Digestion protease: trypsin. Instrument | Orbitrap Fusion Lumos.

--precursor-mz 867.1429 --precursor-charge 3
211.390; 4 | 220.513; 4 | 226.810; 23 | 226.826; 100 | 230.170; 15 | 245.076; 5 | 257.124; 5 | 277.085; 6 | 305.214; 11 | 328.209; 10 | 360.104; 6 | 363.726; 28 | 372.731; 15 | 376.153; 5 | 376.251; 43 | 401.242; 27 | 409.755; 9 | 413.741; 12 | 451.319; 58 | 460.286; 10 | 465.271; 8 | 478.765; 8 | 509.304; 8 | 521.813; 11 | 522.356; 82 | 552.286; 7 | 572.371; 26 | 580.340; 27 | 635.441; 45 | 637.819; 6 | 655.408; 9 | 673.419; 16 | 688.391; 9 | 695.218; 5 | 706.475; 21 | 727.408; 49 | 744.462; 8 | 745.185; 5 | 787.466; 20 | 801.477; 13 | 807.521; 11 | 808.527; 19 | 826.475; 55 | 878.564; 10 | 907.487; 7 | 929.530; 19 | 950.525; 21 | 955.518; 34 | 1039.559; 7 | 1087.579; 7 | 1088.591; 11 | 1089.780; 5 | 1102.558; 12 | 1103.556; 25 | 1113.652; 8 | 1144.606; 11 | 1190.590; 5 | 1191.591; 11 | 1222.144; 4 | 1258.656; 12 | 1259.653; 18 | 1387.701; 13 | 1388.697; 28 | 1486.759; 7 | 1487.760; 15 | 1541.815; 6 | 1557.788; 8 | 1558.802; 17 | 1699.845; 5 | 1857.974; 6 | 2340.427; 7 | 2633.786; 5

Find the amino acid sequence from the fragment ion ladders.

The precursor, m/z 867.1429 with charge state 3+, has neutral mass 2598.407 Da.

The y series goes from the C-terminus, and its starting value is water plus a proton (19.018):
y? 460.286: +441.268 = an open gap
y? 688.391: +228.105 = a gap consistent with D + L/I, or E + V, or M + P, or N + N
y? 787.466: +99.075 = V
y? 950.525: +163.059 = Y
y? 1087.579: +137.054 = H
y? 1144.606: +57.027 = G
y? 1258.656: +114.050 = N
y? 1387.701: +129.045 = E
y? 1486.759: +99.058 = V
y? 1557.788: +71.029 = A
Subtracting the last y ion from MH+: 1041.63 = an open gap

b series (read from the N-terminus; start 1.007, a proton):
b1 376.251: +375.244 = A with the terminal +304.21
b3 572.371: +196.120 = a gap consistent with P + V
b4 673.419: +101.048 = T
b5 744.462: +71.043 = A
b6 801.477: +57.015 = G
b7 929.530: +128.053 = Q
b9 1113.652: +184.122 = a gap consistent with A + L/I

From b 929.530, y 1557.788 and the neutral mass: 113.10 = L/I

Putting the steps together: (tmtpro)-A<196.120>TAGQLAVENGHYV<228.105><441.268>. This is not a full sequence. L is written for L/I.

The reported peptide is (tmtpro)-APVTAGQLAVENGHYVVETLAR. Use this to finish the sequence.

- PV: calculated 196.121, observed 196.120
- VE: calculated 228.111, observed 228.105
- TLAR: calculated 441.270, observed 441.268
Total: 2598.409 Da calculated, 2598.407 Da from the precursor.

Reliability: 99%
Interpreted peaks: internal-AGQ at 257.124 | cleaved tag at 305.214 | b1 at 376.251 | y4 at 460.286 | b3 at 572.371 | b4-H2O at 655.408 | b4 at 673.419 | y6 at 688.391 | b5 at 744.462 | y7 at 787.466 | b6 at 801.477 | b7 at 929.530 | y8 at 950.525 | y9 at 1087.579 | b9 at 1113.652 | y10 at 1144.606 | y11 at 1258.656 | y12 at 1387.701 | y13 at 1486.759 | y14 at 1557.788
Likely also present: (tmtpro)-GFAFVEM(ox)STDDEAATAIAK(tmtpro) (3+), giving y1 at 451.319 | b2 at 509.304 | y2 at 522.356 | b3 at 580.340 | y3 at 635.441 | y4 at 706.475 | b4 at 727.408 | y5 at 807.521 | b5 at 826.475 | y6 at 878.564 | b6 at 955.518 | b7 at 1102.558